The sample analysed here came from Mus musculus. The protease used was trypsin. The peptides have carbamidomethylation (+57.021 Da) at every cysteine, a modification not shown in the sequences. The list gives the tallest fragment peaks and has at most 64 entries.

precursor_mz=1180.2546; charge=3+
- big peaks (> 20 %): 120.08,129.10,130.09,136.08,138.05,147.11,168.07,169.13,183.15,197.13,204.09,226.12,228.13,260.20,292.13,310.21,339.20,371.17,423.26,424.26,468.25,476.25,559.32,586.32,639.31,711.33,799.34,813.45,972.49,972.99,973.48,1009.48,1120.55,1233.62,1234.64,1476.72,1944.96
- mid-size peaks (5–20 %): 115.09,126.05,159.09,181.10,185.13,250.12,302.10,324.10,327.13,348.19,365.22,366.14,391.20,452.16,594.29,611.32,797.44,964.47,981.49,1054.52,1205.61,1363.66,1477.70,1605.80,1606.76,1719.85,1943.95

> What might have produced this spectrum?
ALYQYCPIPVINYPQLENELFCNIYYLK (secure)

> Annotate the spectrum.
[(120.08, "Imm-F"), (129.10, "y1-H2O"), (130.09, "y1-NH3"), (136.08, "Imm-Y"), (147.11, "y1"), (169.13, "internal PV-CO"), (185.13, "b2"), (197.13, "internal PV"), (226.12, "internal PQ"), (228.13, "internal IN"), (260.20, "y2"), (292.13, "internal YQ"), (310.21, "internal IPV"), (324.10, "internal YC"), (327.13, "internal YY"), (339.20, "internal PQL"), (348.19, "b3"), (371.17, "internal CPI"), (391.20, "internal INY"), (423.26, "y3"), (424.26, "internal PVIN"), (452.16, "internal QYC"), (468.25, "internal PQLE"), (476.25, "b4"), (586.32, "y4"), (611.32, "a5"), (639.31, "b5"), (711.33, "internal PQLENE"), (799.34, "b6"), (813.45, "y6"), (972.49, "y15²⁺"), (972.99, "y15²⁺ M+1"), (973.48, "y7"), (981.49, "a8"), (1009.48, "b8"), (1120.55, "y8"), (1205.61, "b10"), (1476.72, "y11"), (1943.95, "y15"), (1944.96, "y15 M+1")]

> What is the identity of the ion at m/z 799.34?
Identity of m/z 799.34: b6 - the first 6 residues (ALYQYC), charge 1+.